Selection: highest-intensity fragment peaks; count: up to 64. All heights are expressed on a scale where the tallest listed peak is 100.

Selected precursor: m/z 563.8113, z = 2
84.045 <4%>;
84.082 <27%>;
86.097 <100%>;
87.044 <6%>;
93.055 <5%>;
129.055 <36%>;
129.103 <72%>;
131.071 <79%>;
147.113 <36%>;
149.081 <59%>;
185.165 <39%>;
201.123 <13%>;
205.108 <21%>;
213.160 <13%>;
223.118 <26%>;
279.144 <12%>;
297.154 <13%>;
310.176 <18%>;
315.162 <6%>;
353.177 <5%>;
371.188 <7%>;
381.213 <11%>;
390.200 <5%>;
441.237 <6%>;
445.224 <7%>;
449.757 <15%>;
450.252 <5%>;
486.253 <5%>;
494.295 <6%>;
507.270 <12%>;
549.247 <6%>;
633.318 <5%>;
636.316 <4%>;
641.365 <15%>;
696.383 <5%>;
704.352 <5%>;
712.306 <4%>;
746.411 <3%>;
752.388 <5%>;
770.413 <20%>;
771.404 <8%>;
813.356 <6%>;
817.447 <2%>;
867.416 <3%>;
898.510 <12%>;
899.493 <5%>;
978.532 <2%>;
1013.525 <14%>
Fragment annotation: {"84.045": "immonium E-H2O", "84.082": "immonium K-NH3", "86.097": "immonium L/I", "129.103": "y1-H2O", "147.113": "y1", "201.123": "a2", "310.176": "y2", "381.213": "y3", "390.200": "internal EFL", "441.237": "y7-NH3++", "449.757": "y7++", "486.253": "b4", "494.295": "y4", "507.270": "y8++", "633.318": "b5", "641.365": "y5", "746.411": "b6", "752.388": "y6-H2O", "770.413": "y6", "817.447": "b7", "898.510": "y7", "1013.525": "y8"}
Sequence: IDKEFLAYK
How sure: confident
Alternative assignments: none found
Elemental formula: C54H83N11O15
Monoisotopic mass: 1125.6070 Da
Bonds covered: 8 of 8
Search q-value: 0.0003
Protein: 60S ribosomal protein L13 (PF3D7_0814000, Q8IAX6)
Position in protein: 179-187
Species: Plasmodium falciparum
Order not shown by the fragments: none

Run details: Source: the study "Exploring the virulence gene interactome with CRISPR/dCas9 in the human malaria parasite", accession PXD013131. The material is from Plasmodium falciparum 3D7. The sample: strain: 3D7. Proteins were cut into peptides with trypsin. MS instrument: Q Exactive HF-X | fragmentation: HCD.